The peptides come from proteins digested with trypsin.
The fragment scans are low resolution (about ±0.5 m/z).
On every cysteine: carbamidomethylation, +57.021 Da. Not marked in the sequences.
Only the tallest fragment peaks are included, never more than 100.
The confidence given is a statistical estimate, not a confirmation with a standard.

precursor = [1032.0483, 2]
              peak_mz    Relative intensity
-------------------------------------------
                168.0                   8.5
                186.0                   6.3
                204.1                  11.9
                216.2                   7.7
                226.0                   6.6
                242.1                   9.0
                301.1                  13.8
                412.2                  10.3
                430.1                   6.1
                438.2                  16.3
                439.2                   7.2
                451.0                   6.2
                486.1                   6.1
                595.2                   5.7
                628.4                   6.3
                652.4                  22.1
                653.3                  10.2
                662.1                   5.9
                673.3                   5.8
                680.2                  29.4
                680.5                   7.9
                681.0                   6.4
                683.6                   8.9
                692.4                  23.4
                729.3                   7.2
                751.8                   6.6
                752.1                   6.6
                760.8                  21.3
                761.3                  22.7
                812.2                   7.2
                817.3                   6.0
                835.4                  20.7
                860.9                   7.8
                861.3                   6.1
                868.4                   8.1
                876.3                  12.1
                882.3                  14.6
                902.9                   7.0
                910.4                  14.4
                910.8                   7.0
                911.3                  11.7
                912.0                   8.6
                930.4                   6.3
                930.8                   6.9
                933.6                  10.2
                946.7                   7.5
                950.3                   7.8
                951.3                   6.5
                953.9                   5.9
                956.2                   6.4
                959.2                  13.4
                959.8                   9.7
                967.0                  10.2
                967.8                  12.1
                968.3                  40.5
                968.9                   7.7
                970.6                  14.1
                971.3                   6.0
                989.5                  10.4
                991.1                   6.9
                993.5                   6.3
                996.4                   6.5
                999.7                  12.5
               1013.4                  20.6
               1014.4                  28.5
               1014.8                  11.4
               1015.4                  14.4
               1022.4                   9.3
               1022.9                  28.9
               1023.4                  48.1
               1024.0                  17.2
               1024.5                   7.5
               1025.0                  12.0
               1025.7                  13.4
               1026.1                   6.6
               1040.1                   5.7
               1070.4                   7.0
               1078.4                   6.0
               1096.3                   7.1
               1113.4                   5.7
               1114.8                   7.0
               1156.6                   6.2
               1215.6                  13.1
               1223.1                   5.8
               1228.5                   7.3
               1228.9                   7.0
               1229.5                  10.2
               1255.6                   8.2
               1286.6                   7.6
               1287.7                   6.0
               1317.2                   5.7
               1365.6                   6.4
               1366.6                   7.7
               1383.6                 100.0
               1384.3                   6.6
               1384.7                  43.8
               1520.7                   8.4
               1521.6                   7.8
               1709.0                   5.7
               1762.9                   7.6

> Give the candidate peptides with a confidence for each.
1. LQTSLHPAHQDRLQHGPK (confidence 0.99)

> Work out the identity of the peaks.
226.0  y2-H2O
242.1  b2
301.1  y3
412.2  b4-H2O
430.1  b4
438.2  y4
652.4  a6
680.2  b6
692.4  y12++
760.8  y13++
835.4  y7
860.9  y15++
910.4  b16++
959.2  b17++
1023.4  p-H2O++
1215.6  y10
1228.5  b11
1286.6  y11
1287.7  y11 isotope
1365.6  y12-H2O
1383.6  y12
1520.7  y13
1521.6  y13 isotope
1762.9  b15

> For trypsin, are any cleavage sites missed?
1 missed: after R12.

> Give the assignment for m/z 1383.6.
The ion observed at m/z 1383.6 is y12. It represents the last 12 residues (PAHQDRLQHGPK), charge 1+.

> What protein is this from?
Semenogelin-2 (SEMG2, Q02383), residues 234 to 251.